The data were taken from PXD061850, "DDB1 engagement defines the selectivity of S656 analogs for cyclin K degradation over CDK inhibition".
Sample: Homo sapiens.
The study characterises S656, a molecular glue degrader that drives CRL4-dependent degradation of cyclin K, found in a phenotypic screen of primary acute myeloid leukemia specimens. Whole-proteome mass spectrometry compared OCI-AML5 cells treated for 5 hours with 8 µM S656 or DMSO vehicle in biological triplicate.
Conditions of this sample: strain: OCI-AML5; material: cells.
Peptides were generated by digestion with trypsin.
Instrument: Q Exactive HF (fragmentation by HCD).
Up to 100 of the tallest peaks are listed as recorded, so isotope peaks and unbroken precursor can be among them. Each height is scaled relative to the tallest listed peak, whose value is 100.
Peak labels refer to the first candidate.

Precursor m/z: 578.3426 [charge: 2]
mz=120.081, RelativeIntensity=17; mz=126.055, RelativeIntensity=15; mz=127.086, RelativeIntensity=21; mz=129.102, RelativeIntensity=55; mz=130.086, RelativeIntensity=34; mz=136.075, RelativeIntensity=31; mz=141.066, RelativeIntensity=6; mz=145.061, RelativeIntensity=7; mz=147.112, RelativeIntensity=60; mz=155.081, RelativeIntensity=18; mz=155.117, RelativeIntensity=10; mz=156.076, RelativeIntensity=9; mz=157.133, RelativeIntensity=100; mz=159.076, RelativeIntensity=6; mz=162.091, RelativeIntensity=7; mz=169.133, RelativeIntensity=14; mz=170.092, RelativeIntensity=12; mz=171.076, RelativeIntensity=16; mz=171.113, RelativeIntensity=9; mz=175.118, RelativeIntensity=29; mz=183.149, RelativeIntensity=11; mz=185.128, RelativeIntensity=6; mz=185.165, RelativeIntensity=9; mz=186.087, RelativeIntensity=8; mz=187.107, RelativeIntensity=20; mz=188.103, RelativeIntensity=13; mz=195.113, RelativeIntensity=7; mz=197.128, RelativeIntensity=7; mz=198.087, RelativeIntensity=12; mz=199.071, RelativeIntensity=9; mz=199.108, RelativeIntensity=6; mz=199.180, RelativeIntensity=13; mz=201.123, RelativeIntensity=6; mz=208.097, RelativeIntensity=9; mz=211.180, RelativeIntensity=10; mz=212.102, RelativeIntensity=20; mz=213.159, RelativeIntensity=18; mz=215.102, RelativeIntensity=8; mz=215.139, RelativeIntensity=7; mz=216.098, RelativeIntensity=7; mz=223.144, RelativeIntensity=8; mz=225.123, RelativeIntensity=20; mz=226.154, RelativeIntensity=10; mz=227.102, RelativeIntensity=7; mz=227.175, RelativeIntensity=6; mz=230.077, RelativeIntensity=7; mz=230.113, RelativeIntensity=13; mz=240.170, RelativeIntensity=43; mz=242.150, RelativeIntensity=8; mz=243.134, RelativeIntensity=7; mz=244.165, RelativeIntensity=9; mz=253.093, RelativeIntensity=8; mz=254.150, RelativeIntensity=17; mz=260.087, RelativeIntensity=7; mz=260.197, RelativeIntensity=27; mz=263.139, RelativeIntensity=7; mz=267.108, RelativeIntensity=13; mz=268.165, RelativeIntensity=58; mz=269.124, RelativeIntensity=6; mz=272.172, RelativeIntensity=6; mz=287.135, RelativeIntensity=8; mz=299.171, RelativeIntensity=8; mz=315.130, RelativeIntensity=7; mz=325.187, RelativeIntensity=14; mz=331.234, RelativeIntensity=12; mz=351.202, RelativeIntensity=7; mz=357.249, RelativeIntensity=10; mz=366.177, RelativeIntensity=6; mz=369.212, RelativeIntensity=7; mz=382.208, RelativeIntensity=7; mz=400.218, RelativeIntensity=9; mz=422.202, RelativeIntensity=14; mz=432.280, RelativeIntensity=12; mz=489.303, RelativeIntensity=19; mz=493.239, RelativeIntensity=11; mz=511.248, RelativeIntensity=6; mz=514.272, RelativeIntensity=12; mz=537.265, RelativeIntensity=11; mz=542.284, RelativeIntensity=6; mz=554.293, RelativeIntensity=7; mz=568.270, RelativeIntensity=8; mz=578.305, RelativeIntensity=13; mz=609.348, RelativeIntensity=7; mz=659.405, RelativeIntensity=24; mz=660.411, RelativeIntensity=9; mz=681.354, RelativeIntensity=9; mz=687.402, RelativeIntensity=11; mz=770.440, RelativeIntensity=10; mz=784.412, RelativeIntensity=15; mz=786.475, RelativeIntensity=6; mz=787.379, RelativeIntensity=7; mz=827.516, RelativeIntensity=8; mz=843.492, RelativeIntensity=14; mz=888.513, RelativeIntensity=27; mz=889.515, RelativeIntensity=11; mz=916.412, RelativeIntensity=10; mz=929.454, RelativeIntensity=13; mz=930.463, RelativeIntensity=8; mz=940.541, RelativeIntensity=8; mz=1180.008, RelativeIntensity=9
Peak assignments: 147.112 y1, 260.197 y2, 331.234 y3, 432.280 y4, 489.303 y5, 659.405 y7, 888.513 y9, 268.165 b2, 369.212 b3, 554.293 b5, 129.102 y1-H2O, 130.086 y1-NH3, 770.440 y8-NH3, 351.202 b3-H2O, 537.265 b5-NH3, 240.170 a2, 212.102 internal GTA-H2O, 230.113 internal GTA, 269.124 internal TQG-H2O, 287.135 internal TQG, 299.171 internal QGL, 400.218 internal TQGL, 660.411 y7 iso1, 889.515 y9 iso1
Proposed sequence: [Delta:H(2)C(2)]-LQTQGLGTALK 90%
Modifications: an acetaldehyde adduct on the N-terminus